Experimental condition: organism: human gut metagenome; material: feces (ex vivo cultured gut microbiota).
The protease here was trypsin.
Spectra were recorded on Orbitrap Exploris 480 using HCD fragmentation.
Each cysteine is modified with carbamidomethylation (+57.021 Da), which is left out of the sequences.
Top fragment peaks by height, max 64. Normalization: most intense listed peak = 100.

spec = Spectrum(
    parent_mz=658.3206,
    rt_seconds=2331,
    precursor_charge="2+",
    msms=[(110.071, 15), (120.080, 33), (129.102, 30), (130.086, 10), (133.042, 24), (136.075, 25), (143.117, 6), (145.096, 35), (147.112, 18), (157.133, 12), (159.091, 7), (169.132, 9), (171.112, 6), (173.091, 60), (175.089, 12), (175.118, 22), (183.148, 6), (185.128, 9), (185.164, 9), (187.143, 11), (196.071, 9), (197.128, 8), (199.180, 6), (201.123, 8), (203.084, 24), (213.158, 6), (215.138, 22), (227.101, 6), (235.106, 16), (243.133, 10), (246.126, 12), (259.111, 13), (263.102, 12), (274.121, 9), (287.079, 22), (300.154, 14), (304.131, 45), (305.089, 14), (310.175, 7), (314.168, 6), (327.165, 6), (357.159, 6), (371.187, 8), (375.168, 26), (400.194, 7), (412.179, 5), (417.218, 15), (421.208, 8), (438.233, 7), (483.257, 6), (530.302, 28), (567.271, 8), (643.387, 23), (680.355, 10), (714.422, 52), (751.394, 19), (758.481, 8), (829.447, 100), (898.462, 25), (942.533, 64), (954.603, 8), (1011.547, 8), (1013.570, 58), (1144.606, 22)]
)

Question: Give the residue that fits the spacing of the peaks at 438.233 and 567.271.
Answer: Observed 129.038, residue mass 129.043, matched to glutamate (E).

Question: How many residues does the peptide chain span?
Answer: Length: 11 residues.

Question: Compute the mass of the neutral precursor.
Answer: Result 1314.627 Da; calc: (m/z − 1.00728) × 2.

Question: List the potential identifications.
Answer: {"GSCLFALEQYK": "firm"}

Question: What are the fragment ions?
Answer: {"120.080": "F immonium", "129.102": "y(1)-H2O", "130.086": "y(1)-NH3", "133.042": "C(cam) immonium", "136.075": "Y immonium", "147.112": "y(1)", "287.079": "b(3)-H2O", "305.089": "b(3)", "310.175": "y(2)", "421.208": "y(3)-NH3", "438.233": "y(3)", "567.271": "y(4)", "680.355": "y(5)", "751.394": "y(6)", "898.462": "y(7)", "1011.547": "y(8)"}

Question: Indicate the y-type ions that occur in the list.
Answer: y1, y2, y3, y4, y5, y6, y7 and y8.